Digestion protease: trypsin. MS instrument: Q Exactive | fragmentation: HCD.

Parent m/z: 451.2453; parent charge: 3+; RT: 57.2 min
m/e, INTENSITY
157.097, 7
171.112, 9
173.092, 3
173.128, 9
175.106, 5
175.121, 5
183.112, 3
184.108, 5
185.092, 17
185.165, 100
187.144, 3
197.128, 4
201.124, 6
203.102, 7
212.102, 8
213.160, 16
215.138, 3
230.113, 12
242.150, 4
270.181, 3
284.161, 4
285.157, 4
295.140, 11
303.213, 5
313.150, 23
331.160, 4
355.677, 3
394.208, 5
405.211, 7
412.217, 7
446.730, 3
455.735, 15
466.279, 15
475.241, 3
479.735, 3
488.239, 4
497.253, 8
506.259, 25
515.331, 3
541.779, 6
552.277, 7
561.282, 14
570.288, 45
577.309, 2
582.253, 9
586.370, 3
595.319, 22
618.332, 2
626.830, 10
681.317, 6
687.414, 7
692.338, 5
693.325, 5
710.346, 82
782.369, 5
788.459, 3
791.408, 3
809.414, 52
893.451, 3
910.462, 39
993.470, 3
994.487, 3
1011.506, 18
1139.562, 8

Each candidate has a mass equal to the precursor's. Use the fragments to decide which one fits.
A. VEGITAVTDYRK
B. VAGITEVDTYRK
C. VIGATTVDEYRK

Answer: C, VIGATTVDEYRK.

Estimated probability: 99%
What each peak is:
- 303.213: y2
- 466.279: y3
- 595.319: y4
- 710.346: y5
- 355.677: y5²⁺
- 809.414: y6
- 405.211: y6²⁺
- 910.462: y7
- 455.735: y7²⁺
- 1011.506: y8
- 506.259: y8²⁺
- 541.779: y9²⁺
- 1139.562: y10
- 570.288: y10²⁺
- 626.830: y11²⁺
- 213.160: b2
- 270.181: b3
- 577.309: y4-H2O
- 692.338: y5-H2O
- 693.325: y5-NH3
- 791.408: y6-H2O
- 446.730: y7-H2O²⁺
- 994.487: y8-NH3
- 497.253: y8-H2O²⁺
- 561.282: y10-H2O²⁺
- 185.165: a2
- 171.112: internal IG
- 173.092: internal AT
- 173.128: internal TV-CO
- 183.112: internal TV-H2O
- 185.092: internal TT-H2O
- 201.124: internal TV
- 203.102: internal TT
- 212.102: internal GAT-H2O
- 230.113: internal GAT
- 242.150: internal IGA
- 331.160: internal GATT